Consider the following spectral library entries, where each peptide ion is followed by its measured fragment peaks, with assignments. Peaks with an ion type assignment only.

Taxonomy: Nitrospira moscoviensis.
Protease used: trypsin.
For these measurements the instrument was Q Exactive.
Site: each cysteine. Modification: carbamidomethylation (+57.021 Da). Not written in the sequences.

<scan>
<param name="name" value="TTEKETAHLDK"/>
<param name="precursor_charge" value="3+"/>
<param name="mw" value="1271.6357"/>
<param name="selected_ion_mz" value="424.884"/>
<ms2>
  <pt mz="102.055" intensity="8" ann="imm(E)"/>
  <pt mz="110.071" intensity="51" ann="imm(H)"/>
  <pt mz="129.102" intensity="100" ann="y1-H2O"/>
  <pt mz="130.086" intensity="68" ann="y1-NH3"/>
  <pt mz="147.112" intensity="39" ann="y1"/>
  <pt mz="175.106" intensity="20" ann="a2"/>
  <pt mz="185.091" intensity="8" ann="b2-H2O"/>
  <pt mz="203.102" intensity="16" ann="b2"/>
  <pt mz="256.644" intensity="7" ann="y4++"/>
  <pt mz="262.139" intensity="15" ann="y2"/>
  <pt mz="375.220" intensity="9" ann="y3"/>
  <pt mz="391.202" intensity="8" ann="y10+++"/>
  <pt mz="398.203" intensity="8" ann="y7-H2O++"/>
  <pt mz="407.210" intensity="14" ann="y7++"/>
  <pt mz="471.254" intensity="9" ann="y8++"/>
  <pt mz="512.276" intensity="9" ann="y4"/>
  <pt mz="684.369" intensity="12" ann="y6"/>
  <pt mz="813.396" intensity="13" ann="y7"/>
</ms2>
</scan>
Est. probability: 0.99

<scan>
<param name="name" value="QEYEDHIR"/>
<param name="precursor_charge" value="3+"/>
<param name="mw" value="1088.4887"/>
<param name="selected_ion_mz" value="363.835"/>
<ms2>
  <pt mz="84.045" intensity="64" ann="imm(E-H2O)"/>
  <pt mz="86.097" intensity="70" ann="imm(L/I)"/>
  <pt mz="101.071" intensity="10" ann="a1"/>
  <pt mz="102.055" intensity="16" ann="imm(E)"/>
  <pt mz="110.071" intensity="48" ann="imm(H)"/>
  <pt mz="112.087" intensity="10" ann="imm(R-NH3)"/>
  <pt mz="136.075" intensity="100" ann="imm(Y)"/>
  <pt mz="175.118" intensity="49" ann="y1"/>
  <pt mz="213.133" intensity="21" ann="y3++"/>
  <pt mz="240.096" intensity="12" ann="b2-H2O"/>
  <pt mz="241.080" intensity="5" ann="b2-NH3"/>
  <pt mz="270.646" intensity="13" ann="y4++"/>
  <pt mz="288.202" intensity="27" ann="y2"/>
  <pt mz="326.162" intensity="24" ann="y5-H2O++"/>
  <pt mz="357.831" intensity="7" ann="precursor-H2O+++"/>
  <pt mz="416.701" intensity="8" ann="y6++"/>
  <pt mz="425.262" intensity="19" ann="y3"/>
  <pt mz="472.214" intensity="6" ann="y7-H2O++"/>
  <pt mz="540.286" intensity="14" ann="y4"/>
  <pt mz="669.324" intensity="16" ann="y5"/>
</ms2>
</scan>
Est. probability: 0.99

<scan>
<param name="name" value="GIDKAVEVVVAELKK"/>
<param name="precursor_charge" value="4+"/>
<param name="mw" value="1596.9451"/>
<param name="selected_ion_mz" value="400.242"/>
<ms2>
  <pt mz="129.102" intensity="68" ann="y1-H2O"/>
  <pt mz="130.085" intensity="9" ann="y1-NH3"/>
  <pt mz="143.117" intensity="100" ann="a2"/>
  <pt mz="147.112" intensity="16" ann="y1"/>
  <pt mz="171.112" intensity="31" ann="b2"/>
  <pt mz="275.207" intensity="21" ann="y2"/>
  <pt mz="300.154" intensity="15" ann="internal AVE"/>
  <pt mz="388.290" intensity="13" ann="y3"/>
  <pt mz="414.234" intensity="15" ann="b4"/>
  <pt mz="485.273" intensity="18" ann="b5"/>
  <pt mz="588.369" intensity="40" ann="y5"/>
  <pt mz="687.440" intensity="36" ann="y6"/>
</ms2>
</scan>
Est. probability: 0.99

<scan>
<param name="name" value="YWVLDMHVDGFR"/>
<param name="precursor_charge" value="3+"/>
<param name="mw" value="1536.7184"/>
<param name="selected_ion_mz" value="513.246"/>
<ms2>
  <pt mz="110.071" intensity="38" ann="imm(H)"/>
  <pt mz="120.081" intensity="20" ann="imm(F)"/>
  <pt mz="136.075" intensity="100" ann="imm(Y)"/>
  <pt mz="159.091" intensity="30" ann="imm(W)"/>
  <pt mz="175.119" intensity="26" ann="y1"/>
  <pt mz="185.164" intensity="27" ann="internal VL-CO"/>
  <pt mz="213.158" intensity="14" ann="internal VL"/>
  <pt mz="237.133" intensity="12" ann="internal HV"/>
  <pt mz="322.155" intensity="41" ann="a2"/>
  <pt mz="328.186" intensity="10" ann="internal VLD"/>
  <pt mz="350.149" intensity="16" ann="b2"/>
  <pt mz="365.682" intensity="31" ann="y6++"/>
  <pt mz="379.207" intensity="41" ann="y3"/>
  <pt mz="431.203" intensity="9" ann="y7++"/>
  <pt mz="488.720" intensity="11" ann="y8++"/>
  <pt mz="494.234" intensity="16" ann="y4"/>
  <pt mz="545.258" intensity="17" ann="y9++"/>
  <pt mz="593.299" intensity="35" ann="y5"/>
  <pt mz="730.353" intensity="24" ann="y6"/>
  <pt mz="976.414" intensity="31" ann="y8"/>
  <pt mz="1089.496" intensity="15" ann="y9"/>
</ms2>
</scan>
Est. probability: 0.98